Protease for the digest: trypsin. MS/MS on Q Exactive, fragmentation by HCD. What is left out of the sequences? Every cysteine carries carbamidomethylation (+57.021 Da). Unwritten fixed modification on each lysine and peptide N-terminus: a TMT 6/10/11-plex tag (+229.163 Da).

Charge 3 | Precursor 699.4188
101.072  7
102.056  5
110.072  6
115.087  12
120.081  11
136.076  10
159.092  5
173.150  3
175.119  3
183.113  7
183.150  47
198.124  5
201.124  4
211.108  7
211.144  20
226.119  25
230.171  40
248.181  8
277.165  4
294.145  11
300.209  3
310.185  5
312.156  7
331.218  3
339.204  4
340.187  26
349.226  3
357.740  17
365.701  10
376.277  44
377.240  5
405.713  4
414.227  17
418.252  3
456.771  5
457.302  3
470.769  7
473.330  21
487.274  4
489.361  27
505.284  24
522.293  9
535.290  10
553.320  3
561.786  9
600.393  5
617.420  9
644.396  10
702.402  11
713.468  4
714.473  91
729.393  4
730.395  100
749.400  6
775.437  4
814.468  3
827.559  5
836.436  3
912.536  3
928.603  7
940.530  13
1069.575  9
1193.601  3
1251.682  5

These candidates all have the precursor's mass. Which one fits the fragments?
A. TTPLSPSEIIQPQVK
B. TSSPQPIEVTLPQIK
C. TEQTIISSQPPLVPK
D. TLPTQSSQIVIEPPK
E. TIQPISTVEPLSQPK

B; TSSPQPIEVTLPQIK. b and y ions that find a matching peak: 2 for A, 13 for B, 3 for C, 3 for D and 3 for E.

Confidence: confident
Fragment ions: 376.28 -> y1; 489.36 -> y2; 617.42 -> y3; 714.47 -> y4; 357.74 -> y4++; 827.56 -> y5; 928.60 -> y6; 331.22 -> b1; 418.25 -> b2; 505.28 -> b3; 730.40 -> b5; 940.53 -> b7; 1069.58 -> b8; 600.39 -> y3-NH3; 349.23 -> y4-NH3++; 487.27 -> b3-H2O; 1251.68 -> b10-H2O; 702.40 -> a5; 912.54 -> a7; 183.11 -> int. VT-H2O; 183.15 -> int. PI-CO; 198.12 -> int. PQ-CO; 201.12 -> int. VT; 211.14 -> int. PI; 226.12 -> int. PQ; 339.20 -> int. QPI; 340.19 -> int. PIE; 101.07 -> imm(Q); 102.06 -> imm(E); 230.17 -> tag ion